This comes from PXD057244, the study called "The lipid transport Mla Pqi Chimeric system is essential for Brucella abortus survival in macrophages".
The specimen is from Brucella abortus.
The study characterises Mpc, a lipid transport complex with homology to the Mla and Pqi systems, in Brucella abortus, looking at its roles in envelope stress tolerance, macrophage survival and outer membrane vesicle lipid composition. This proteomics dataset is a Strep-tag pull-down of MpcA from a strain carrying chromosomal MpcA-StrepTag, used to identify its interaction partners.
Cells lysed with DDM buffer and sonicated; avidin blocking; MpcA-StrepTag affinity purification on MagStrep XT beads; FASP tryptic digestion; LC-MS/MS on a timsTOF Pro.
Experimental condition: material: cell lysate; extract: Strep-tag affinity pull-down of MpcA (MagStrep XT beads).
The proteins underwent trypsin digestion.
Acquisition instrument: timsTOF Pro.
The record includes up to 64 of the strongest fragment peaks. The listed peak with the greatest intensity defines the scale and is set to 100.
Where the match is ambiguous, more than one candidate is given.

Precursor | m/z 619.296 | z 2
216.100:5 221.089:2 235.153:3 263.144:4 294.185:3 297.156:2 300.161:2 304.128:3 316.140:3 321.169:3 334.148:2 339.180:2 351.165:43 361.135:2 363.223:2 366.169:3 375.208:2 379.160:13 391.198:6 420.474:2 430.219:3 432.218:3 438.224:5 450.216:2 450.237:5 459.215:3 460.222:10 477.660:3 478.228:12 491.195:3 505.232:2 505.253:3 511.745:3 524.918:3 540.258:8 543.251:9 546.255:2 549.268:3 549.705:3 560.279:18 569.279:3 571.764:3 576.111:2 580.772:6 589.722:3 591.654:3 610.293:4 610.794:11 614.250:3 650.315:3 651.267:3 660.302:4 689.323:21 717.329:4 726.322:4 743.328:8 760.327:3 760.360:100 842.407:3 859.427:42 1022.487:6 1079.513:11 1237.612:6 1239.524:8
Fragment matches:
y4 432.218
y5 +Q 560.279
y6 +E 689.323
y7 +A 760.360
y8 +V 859.427
y8++ 430.219
y9 +Y 1022.487
y9++ 511.745
y10 +G 1079.513
y10++ 540.258
b3 +SAG 216.100
b4 +Y 379.160
b5 +V 478.228
b6 +A 549.268
y5-NH3 543.251
y7-NH3 743.328
y8-NH3 842.407
b5-H2O 460.222
b7-H2O 660.302
a4 351.165
a5 450.237
prec-H2O++ 610.293
internal AGYV 391.198
Matches:
1. SAGYVAEQGNNK | 0.99
Molecular formula: C51H80N16O20
Matched intensity: 71%
Backbone bonds with an ion: 7 of 11
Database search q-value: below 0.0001
From protein: ATP synthase protein I (BruAb1_0406, Q57EY1)
Position in protein: 112-123
Protein's organism: Brucella abortus
Residues whose order the peaks leave open: S1-A2, G9-K12